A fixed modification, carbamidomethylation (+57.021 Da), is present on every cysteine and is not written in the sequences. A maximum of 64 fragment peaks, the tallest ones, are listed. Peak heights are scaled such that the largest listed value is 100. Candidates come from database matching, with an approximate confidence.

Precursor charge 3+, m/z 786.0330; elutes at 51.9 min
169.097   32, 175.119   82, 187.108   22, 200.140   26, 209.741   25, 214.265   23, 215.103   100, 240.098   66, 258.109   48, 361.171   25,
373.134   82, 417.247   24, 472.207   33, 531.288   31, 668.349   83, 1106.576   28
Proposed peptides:
1) VDEQVSGNDELQQM[Oxidation]VHNLER 90%
Modified residues: oxidation on M14
Calculated mass: 2355.0761 Da
Precursor error: +0.5 ppm
Intensity explained: 82%
Bond coverage: 6 of 19
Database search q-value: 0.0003
Measured neutral mass: 2355.077 Da
What each peak is:
175.119 → y1
187.108 → a2
215.103 → b2
240.098 → internal EQ-H2O
258.109 → internal EQ
373.134 → internal DEQ
417.247 → y3
472.207 → b4
531.288 → y4
668.349 → y5
1106.576 → y9-CH4SO

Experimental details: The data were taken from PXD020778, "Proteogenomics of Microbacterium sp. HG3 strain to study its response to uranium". Organism of origin: Microbacterium sp. Sample details: strain: HG3. Digested with trypsin. The data come from Q Exactive HF.